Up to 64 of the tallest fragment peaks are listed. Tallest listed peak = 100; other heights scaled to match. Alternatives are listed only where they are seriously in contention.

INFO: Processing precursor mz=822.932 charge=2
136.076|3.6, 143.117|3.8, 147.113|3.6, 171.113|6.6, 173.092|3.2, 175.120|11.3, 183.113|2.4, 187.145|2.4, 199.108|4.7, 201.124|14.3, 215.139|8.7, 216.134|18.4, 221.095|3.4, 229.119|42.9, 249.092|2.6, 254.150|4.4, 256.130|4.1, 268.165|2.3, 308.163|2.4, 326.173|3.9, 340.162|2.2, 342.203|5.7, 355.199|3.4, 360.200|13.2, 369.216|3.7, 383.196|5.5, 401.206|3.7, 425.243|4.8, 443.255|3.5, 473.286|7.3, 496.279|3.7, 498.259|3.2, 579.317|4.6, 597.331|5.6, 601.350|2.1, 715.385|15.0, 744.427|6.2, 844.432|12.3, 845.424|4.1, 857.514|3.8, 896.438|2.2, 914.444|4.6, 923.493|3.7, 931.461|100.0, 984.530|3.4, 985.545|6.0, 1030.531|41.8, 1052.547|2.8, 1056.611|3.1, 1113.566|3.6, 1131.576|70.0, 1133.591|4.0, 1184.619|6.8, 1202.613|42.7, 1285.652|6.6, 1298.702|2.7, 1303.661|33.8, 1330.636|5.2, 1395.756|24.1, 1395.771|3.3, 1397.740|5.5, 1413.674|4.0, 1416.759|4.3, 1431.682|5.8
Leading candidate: VELTATVSENQLGQR
Conf.: 0.99
Calculated monoisotopic mass: 1643.8479 Da | Cleavages seen: 12 of 14 | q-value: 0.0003 | Order not fixed by the main ion series: V1-E2, G13-Q14
Peak annotations: {"internal LG-CO": 143.12, "internal LG": 171.11, "internal TA": 173.09, "y1": 175.12, "internal LT-CO": 187.15, "a2": 201.12, "internal LT": 215.14, "b2": 229.12, "b3": 342.20, "y3": 360.20, "b4-H2O": 425.24, "b4": 443.26, "y4": 473.29, "b5-H2O": 496.28, "b6-H2O": 597.33, "y5": 601.35, "y6": 715.39, "y7": 844.43, "y8-NH3": 914.44, "y8": 931.46, "y9": 1030.53, "y10-H2O": 1113.57, "y10": 1131.58, "y11-H2O": 1184.62, "y11": 1202.61, "b12": 1285.65, "y12": 1303.66, "y13": 1416.76}

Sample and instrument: The sample comes from Enterobacter cloacae. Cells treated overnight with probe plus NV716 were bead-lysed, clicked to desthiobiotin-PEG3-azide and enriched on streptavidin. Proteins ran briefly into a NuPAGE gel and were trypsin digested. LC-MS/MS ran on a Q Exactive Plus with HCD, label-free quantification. Sample conditions: strain: ATCC 23355; material: cell lysate; extract: streptavidin enrichment of click-labelled proteins. The protease used was trypsin. Mass spectrometer: Q Exactive Plus. The peak lists were processed by MaxQuant, which moves fragments of known charge to their 1+ m/z.